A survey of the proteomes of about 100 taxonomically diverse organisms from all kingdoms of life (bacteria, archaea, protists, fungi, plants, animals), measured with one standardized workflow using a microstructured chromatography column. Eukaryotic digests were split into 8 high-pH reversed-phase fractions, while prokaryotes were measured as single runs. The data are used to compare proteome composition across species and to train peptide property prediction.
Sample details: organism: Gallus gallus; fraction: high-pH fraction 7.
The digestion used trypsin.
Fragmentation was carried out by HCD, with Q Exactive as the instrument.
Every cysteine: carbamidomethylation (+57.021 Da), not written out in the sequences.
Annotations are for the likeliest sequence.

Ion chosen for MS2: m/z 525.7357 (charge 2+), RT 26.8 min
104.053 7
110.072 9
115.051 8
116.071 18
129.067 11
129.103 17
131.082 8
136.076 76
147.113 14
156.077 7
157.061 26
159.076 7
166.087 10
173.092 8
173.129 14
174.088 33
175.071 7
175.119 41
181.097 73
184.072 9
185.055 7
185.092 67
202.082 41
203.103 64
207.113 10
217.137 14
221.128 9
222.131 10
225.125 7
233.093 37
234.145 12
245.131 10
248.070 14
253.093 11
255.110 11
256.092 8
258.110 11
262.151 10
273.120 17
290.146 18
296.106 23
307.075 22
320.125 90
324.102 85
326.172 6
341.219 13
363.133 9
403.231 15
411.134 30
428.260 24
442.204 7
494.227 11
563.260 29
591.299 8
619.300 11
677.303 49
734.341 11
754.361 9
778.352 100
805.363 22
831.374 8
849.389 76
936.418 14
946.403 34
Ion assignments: y1 +R 175.119; y2 +D 290.146; y3 +I 403.231; y4 +C 563.260; y5 +N 677.303; y6 +T 778.352; y7 +A 849.389; y8 +S 936.418; b2 +NS 202.082; b3 +A 273.120; y7-H2O 831.374; b2-H2O 184.072; b2-NH3 185.055; b3-H2O 255.110; b3-NH3 256.092; a2 174.088
Hits: {"NSATNCIDR": "secure, 99%"}
PTMs: only the fixed ones | Theoretical neutral mass: 1049.4560 Da | Protein match: Receptor protein-tyrosine kinase (EGFR, A0A8V0XNF4) | Protein positions: 1078-1086 | Species: Gallus gallus | Measured neutral mass: 1049.457 Da | Cleavage: one end was not made by the enzyme